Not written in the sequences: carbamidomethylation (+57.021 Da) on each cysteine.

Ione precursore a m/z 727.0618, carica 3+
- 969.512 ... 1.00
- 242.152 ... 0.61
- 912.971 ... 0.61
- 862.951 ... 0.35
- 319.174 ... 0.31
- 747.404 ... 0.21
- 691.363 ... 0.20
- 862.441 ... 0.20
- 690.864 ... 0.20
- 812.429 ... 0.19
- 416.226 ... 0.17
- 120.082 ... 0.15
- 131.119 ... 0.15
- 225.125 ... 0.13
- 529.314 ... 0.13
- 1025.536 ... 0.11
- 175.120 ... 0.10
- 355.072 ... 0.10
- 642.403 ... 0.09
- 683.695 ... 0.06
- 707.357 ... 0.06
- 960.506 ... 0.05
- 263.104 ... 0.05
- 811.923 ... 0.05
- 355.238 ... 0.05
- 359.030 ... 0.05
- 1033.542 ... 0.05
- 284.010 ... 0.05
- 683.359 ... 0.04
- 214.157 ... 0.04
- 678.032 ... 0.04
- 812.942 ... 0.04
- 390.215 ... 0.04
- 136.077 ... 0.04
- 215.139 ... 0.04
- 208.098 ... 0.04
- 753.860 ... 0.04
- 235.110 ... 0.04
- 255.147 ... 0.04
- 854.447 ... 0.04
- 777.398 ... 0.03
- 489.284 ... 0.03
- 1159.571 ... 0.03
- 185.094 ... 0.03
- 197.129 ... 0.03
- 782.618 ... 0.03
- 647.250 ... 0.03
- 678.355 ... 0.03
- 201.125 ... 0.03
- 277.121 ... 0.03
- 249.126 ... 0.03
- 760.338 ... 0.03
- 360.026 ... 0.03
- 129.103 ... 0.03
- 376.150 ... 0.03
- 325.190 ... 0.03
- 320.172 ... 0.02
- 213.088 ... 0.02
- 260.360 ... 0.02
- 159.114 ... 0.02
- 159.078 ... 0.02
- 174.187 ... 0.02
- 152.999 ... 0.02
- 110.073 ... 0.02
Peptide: IQLTTELGFWTVSLRDGSR
Chance of being right: 0.99
Modifications: none | Calculated monoisotopic mass: 2178.1433 Da | Mass error: +9.3 ppm | Intensity explained: 62% | Backbone bonds with an ion: 9 of 18 | From protein: Ret finger protein-like 3 (RFPL3, O75679) | Position in protein: 207-225 | Neutral mass: 2178.164 Da
Fragment annotation: y1+ 175.12, y3+ 319.17, y12++ 690.86, y13++ 747.40, y14++ 811.92, y15++ 862.44, y16++ 912.97, y17++ 969.51, y18++ 1033.54, b2+ 242.15, b3+ 355.24, y17-H2O++ 960.51, b2-NH3+ 225.13, a2+ 214.16, internal-LT-H2O 197.13, internal-TV 201.13, internal-LT 215.14, Imm-F 120.08, y12++ isotope 691.36

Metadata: Source organism: Homo sapiens. The protease here was trypsin. Precursors were fragmented using HCD.